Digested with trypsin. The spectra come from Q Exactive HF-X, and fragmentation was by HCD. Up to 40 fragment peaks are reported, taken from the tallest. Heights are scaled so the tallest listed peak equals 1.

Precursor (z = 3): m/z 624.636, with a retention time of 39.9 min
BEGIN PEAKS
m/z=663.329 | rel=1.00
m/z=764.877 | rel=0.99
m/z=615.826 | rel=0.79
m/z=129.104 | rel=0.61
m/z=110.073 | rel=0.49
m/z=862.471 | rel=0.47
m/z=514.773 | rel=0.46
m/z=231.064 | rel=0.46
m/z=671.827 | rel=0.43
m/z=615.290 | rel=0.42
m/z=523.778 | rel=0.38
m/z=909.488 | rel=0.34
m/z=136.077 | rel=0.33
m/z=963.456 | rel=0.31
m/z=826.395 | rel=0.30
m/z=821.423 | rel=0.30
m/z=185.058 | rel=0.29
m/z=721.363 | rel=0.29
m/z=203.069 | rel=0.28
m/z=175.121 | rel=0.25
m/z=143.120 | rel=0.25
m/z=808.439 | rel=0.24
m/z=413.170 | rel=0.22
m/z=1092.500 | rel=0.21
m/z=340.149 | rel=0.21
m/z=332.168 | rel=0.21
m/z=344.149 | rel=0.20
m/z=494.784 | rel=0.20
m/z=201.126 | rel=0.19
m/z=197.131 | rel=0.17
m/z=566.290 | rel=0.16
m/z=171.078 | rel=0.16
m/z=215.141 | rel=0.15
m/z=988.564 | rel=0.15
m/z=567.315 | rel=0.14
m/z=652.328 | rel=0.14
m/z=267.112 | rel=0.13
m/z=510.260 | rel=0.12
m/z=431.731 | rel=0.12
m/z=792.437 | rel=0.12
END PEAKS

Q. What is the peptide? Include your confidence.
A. DDLSVIHEHYPNNYR (prob. 99%)

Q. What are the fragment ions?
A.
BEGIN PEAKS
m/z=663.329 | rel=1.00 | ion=y5
m/z=764.877 | rel=0.99 | ion=y12++
m/z=615.826 | rel=0.79 | ion=none
m/z=129.104 | rel=0.61 | ion=none
m/z=110.073 | rel=0.49 | ion=immonium H
m/z=862.471 | rel=0.47 | ion=none
m/z=514.773 | rel=0.46 | ion=none
m/z=231.064 | rel=0.46 | ion=b2
m/z=671.827 | rel=0.43 | ion=y10++
m/z=615.290 | rel=0.42 | ion=y9++
m/z=523.778 | rel=0.38 | ion=none
m/z=909.488 | rel=0.34 | ion=none
m/z=136.077 | rel=0.33 | ion=immonium Y
m/z=963.456 | rel=0.31 | ion=y7
m/z=826.395 | rel=0.30 | ion=y6
m/z=821.423 | rel=0.30 | ion=y13++
m/z=185.058 | rel=0.29 | ion=none
m/z=721.363 | rel=0.29 | ion=y11++
m/z=203.069 | rel=0.28 | ion=a2
m/z=175.121 | rel=0.25 | ion=y1
m/z=143.120 | rel=0.25 | ion=none
m/z=808.439 | rel=0.24 | ion=none
m/z=413.170 | rel=0.22 | ion=b4-H2O
m/z=1092.500 | rel=0.21 | ion=y8
m/z=340.149 | rel=0.21 | ion=none
m/z=332.168 | rel=0.21 | ion=y5++
m/z=344.149 | rel=0.20 | ion=b3
m/z=494.784 | rel=0.20 | ion=none
m/z=201.126 | rel=0.19 | ion=internal-LS
m/z=197.131 | rel=0.17 | ion=none
m/z=566.290 | rel=0.16 | ion=none
m/z=171.078 | rel=0.16 | ion=none
m/z=215.141 | rel=0.15 | ion=none
m/z=988.564 | rel=0.15 | ion=none
m/z=567.315 | rel=0.14 | ion=none
m/z=652.328 | rel=0.14 | ion=none
m/z=267.112 | rel=0.13 | ion=internal-HE
m/z=510.260 | rel=0.12 | ion=none
m/z=431.731 | rel=0.12 | ion=none
m/z=792.437 | rel=0.12 | ion=none
END PEAKS

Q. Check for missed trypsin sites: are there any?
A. No missed cleavages.

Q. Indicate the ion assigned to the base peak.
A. mz=663.329; ion=y5; description=the last 5 residues (PNNYR), charge 1+